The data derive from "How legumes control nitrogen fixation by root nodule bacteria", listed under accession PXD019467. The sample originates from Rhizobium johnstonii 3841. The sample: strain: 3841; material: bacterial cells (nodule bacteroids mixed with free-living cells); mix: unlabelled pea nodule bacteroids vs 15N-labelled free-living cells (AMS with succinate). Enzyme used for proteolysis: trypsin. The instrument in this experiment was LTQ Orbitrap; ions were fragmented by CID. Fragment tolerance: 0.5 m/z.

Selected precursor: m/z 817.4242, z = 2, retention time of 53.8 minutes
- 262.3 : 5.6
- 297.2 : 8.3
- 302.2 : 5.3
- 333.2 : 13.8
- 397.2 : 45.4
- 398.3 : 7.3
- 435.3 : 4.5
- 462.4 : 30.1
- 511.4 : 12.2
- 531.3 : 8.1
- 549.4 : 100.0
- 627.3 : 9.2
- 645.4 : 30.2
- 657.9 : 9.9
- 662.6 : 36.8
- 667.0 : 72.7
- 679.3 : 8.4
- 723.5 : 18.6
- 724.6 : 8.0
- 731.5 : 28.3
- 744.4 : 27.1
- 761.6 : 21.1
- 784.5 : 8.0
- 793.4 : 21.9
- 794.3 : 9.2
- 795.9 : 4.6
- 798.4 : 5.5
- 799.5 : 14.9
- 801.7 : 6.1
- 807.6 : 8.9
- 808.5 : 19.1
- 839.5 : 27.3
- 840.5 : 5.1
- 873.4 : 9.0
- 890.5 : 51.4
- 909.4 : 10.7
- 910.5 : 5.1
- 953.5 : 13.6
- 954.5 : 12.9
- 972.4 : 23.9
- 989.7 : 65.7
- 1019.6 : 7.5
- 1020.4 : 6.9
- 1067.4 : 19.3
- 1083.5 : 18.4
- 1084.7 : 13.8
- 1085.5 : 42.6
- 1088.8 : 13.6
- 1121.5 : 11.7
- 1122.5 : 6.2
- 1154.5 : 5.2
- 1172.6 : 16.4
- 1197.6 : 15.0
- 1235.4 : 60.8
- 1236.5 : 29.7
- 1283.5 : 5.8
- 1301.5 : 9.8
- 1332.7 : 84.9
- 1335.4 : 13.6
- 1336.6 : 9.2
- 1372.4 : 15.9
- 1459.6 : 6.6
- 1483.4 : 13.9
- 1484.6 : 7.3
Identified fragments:
- y2, 262.3
- y3, 333.2
- y4, 462.4
- y5, 549.4
- y6, 662.6
- y7, 761.6
- y8, 890.5
- y9, 989.7
- y10, 1088.8
- y11, 1235.4
- y12, 1332.7
- y12 2+, 667.0
- y13 2+, 731.5
- b3, 302.2
- b6, 645.4
- b7, 744.4
- b8, 873.4
- b9, 972.4
- b10, 1085.5
- b11, 1172.6
- b12, 1301.5
- b14, 1459.6
- y5-H2O, 531.3
- b6-H2O, 627.3
- b11-H2O, 1154.5
- parent-H2O 2+, 808.5
- y11 13C, 1236.5
Candidate: TAEPFVVEVLSEASR
Conf.: 99%
Other contenders: none close
Chemical formula: C72H116N18O25 | Calculated mass: 1632.8359 Da | Matched intensity: 65% | Bond coverage: 13 of 14 | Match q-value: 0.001